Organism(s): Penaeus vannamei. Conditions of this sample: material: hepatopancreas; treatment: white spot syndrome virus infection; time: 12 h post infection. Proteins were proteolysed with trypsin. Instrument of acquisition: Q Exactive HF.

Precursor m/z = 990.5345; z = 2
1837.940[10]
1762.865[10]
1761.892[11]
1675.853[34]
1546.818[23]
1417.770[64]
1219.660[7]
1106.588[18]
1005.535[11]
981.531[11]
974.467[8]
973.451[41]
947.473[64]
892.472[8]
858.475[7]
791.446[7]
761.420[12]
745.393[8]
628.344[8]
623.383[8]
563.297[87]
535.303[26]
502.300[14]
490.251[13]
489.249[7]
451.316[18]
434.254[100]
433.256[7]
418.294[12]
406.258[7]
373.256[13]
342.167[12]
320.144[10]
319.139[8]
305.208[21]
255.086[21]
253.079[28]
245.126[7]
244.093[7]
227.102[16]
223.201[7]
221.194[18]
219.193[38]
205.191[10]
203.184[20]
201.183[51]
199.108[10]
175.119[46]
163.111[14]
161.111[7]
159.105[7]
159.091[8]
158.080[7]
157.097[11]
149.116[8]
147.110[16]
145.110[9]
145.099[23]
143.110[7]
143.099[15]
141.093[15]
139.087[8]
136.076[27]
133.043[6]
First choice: [iTRAQ8plex]-EEPTLTFINEEVVR
Match confidence: confident
Lower-ranked matches: none
Modifications: an iTRAQ 8-plex tag on the N-terminus
Error: +1.3 ppm
Bond coverage: 10 of 13
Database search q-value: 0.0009
Peak identities: b1 (434.254); b2 (563.297); y12 (1417.770); y1 (175.119); a2 (535.303); y13 (1546.818); y9 (1106.588); y4 (502.300); y3 (373.256); y8 (1005.535); prec-H2O²⁺ (981.531); y6 (745.393); y7 (858.475); y10 (1219.660); a1 (406.258)